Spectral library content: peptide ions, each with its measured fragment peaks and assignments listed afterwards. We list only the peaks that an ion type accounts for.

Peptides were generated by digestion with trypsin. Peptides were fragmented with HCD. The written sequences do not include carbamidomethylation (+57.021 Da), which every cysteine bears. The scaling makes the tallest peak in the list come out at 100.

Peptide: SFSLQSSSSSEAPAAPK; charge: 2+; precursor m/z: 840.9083
#1 m/z 120.081; ab 21; id imm(F)
#2 m/z 129.102; ab 18; id y1-18
#3 m/z 147.113; ab 12; id y1
#4 m/z 173.129; ab 19; id internal SL-28
#5 m/z 201.124; ab 28; id internal SL
#6 m/z 207.113; ab 61; id a2
#7 m/z 216.099; ab 19; id internal QS
#8 m/z 235.108; ab 43; id b2
#9 m/z 242.150; ab 19; id internal LQ
#10 m/z 244.166; ab 56; id y2
#11 m/z 304.129; ab 60; id b3-18
#12 m/z 322.140; ab 79; id b3
#13 m/z 329.183; ab 18; id internal SLQ
#14 m/z 417.213; ab 23; id b4-18
#15 m/z 483.293; ab 100; id y5
#16 m/z 554.330; ab 35; id y6
#17 m/z 944.465; ab 41; id y10
#18 m/z 1031.506; ab 35; id y11
#19 m/z 1118.537; ab 88; id y12
#20 m/z 1229.564; ab 26; id y13-17
Match probability: 99%

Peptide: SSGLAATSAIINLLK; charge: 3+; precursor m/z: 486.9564
#1 m/z 129.102; ab 41; id y1-18
#2 m/z 130.086; ab 29; id y1-17
#3 m/z 143.118; ab 25; id internal GL-28
#4 m/z 147.077; ab 55; id a2
#5 m/z 147.113; ab 46; id y1
#6 m/z 157.061; ab 12; id b2-18
#7 m/z 157.134; ab 24; id internal LA-28
#8 m/z 171.113; ab 30; id internal GL
#9 m/z 175.071; ab 40; id b2
#10 m/z 185.129; ab 15; id internal LA
#11 m/z 199.181; ab 24; id internal II-28
#12 m/z 200.139; ab 29; id internal IN-28
#13 m/z 214.082; ab 25; id b3-18
#14 m/z 227.175; ab 21; id internal II
#15 m/z 228.134; ab 69; id internal IN
#16 m/z 232.093; ab 18; id b3
#17 m/z 242.150; ab 32; id internal GLA
#18 m/z 244.165; ab 13; id y4^2+
#19 m/z 258.145; ab 13; id internal SGL
#20 m/z 260.198; ab 41; id y2
#21 m/z 327.167; ab 13; id b4-18
#22 m/z 341.219; ab 100; id internal IIN
#23 m/z 373.281; ab 21; id y3
#24 m/z 398.204; ab 18; id b5-18
#25 m/z 416.213; ab 25; id b5
#26 m/z 454.302; ab 15; id internal IINL
#27 m/z 600.411; ab 98; id y5
#28 m/z 713.496; ab 57; id y6
#29 m/z 784.527; ab 26; id y7
#30 m/z 871.555; ab 23; id y8
Match probability: 99%